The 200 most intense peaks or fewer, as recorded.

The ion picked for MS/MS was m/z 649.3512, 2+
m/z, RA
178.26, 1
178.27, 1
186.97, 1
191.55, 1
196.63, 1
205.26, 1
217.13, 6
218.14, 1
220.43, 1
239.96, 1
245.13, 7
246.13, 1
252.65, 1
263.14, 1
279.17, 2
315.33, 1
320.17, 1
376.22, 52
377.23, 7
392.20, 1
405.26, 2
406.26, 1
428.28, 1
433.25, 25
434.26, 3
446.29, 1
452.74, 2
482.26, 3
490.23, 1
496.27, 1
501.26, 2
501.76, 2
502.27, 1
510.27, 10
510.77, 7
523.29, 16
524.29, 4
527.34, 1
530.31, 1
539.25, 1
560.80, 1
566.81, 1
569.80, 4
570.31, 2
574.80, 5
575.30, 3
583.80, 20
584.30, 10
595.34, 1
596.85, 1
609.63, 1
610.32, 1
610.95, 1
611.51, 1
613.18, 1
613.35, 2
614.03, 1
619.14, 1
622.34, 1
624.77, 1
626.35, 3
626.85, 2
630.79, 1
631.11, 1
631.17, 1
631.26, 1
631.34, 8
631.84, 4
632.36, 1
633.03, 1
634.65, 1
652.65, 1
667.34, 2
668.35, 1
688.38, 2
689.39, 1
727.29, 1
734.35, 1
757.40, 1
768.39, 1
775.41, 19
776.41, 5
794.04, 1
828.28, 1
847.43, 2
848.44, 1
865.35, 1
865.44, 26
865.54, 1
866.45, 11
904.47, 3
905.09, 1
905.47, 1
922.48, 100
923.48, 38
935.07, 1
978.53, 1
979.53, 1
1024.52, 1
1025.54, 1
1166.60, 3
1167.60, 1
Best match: RYLPTGSFPFL (confidence 99%)
Modified residues: none
Formula: C64H92N14O15
Mass error: +0.9 ppm
Backbone bonds with an ion: 9 of 10
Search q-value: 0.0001
Residues the ladder does not order: R1-Y2
Fragment assignments: 279.17 y2 +FL, 376.22 y3 +P, 523.29 y4 +F, 610.32 y5 +S, 667.34 y6 +G, 768.39 y7 +T, 865.44 y8 +P, 978.53 y9 +L, 320.17 b2 +RY, 433.25 b3 +L, 530.31 b4 +P, 688.38 b6 +TG, 775.41 b7 +S, 922.48 b8 +F, 510.27 b9^2 +P, 1166.60 b10 +F, 583.80 b10^2, 847.43 y8-H2O, 613.35 b5-H2O, 757.40 b7-H2O, 904.47 b8-H2O, 452.74 b8-H2O^2, 501.26 b9-H2O^2, 574.80 b10-H2O^2, 405.26 a3, 217.13 internal FP-CO, 245.13 internal FP, 392.20 internal FPF, 490.23 internal PTGSF, 218.14 internal FP-CO+i, 246.13 internal FP+i, 377.23 y3+i, 406.26 a3+i, 434.26 b3+i, 501.76 b9-H2O^2+i, 502.27 b9-H2O^2+2i, 510.77 b9^2+i, 524.29 y4+i, 575.30 b10-H2O^2+i, 584.30 b10^2+i, 668.35 y6+i, 689.39 b6+i, 776.41 b7+i, 848.44 y8-H2O+i, 866.45 y8+i, 905.47 b8-H2O+i, 923.48 b8+i, 979.53 y9+i, 1167.60 b10+i

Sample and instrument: The biological material was derived from Homo sapiens. Sample details: material: brain tumor tissue; clinical group: medulloblastoma; extract: HLA class I immunoprecipitation (W6/32). Measurement was carried out with no protease digestion. Mass spectrometer: Orbitrap Fusion Lumos. Fragmentation method: CID.